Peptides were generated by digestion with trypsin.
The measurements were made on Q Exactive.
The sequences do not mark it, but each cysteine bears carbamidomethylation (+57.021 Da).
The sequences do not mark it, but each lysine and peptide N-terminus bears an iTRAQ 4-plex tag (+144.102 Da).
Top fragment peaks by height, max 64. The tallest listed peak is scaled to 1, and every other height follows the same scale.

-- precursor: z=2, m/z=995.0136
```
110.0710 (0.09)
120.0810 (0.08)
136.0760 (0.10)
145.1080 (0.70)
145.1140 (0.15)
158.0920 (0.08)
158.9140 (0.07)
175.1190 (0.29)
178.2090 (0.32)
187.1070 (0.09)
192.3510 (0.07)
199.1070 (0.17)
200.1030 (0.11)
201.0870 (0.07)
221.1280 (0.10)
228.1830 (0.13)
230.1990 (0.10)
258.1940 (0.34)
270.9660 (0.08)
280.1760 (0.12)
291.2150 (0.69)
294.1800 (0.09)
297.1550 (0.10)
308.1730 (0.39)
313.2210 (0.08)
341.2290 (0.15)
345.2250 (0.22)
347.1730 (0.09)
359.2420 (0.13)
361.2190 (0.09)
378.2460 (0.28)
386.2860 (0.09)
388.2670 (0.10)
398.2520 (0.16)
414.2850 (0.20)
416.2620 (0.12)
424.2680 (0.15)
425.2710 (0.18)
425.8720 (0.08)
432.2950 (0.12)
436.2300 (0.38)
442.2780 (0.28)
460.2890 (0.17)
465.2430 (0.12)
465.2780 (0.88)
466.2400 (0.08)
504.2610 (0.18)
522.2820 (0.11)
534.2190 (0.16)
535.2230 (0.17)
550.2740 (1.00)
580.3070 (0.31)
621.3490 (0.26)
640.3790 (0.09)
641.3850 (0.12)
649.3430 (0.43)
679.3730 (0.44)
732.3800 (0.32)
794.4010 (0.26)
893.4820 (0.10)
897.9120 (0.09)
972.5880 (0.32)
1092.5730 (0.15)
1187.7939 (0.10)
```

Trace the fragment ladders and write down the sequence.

Precursor: m/z 995.0136; charge: 2+; neutral mass: 1988.013 Da.

y ladder as read from the C-terminus, with water plus a proton (19.018) as the base:
y1 291.2150: +272.1972 = K(+144.10)
y2 378.2460: +87.0310 = S
y3 465.2780: +87.0320 = S
y4 580.3070: +115.0290 = D
y5 679.3730: +99.0660 = V
y6 794.4010: +115.0280 = D
y? 1092.5730: +298.1720 = a gap (residues unknown)
Spacing between the final y ion and MH+: 896.45 = a gap (residues unknown)

b series, N-terminal residue first, counted from a proton (1.007):
b1 308.1730: +307.1657 = Y with the terminal +144.10
b2 436.2300: +128.0570 = Q
b3 550.2740: +114.0440 = N
b4 649.3430: +99.0690 = V

Between the cleavages of b 649.3430 and y 1092.5730, by the precursor mass: 248.11 = possibly F + T

These singly charged ions give only part of the sequence: YQNV(248.11 Da)(298.1720 Da)DVDSSK.

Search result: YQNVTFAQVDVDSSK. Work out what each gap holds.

TF weighs 248.116, for the gap of 248.11.
AQV weighs 298.164, for the gap of 298.1720.
Total: 1988.009 Da calculated, 1988.013 Da from the precursor.

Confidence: 99%
Assigned peaks: Imm-F at 120.0810; Imm-Y at 136.0760; cleaved tag at 145.1080; int AQ at 200.1030; a1 at 280.1760; y1 at 291.2150; b1 at 308.1730; int FAQ at 347.1730; y2-NH3 at 361.2190; y2 at 378.2460; b2 at 436.2300; y3 at 465.2780; a3 at 522.2820; b3 at 550.2740; y4 at 580.3070; a4 at 621.3490; b4 at 649.3430; y5 at 679.3730; b5-H2O at 732.3800; y6 at 794.4010; y9 at 1092.5730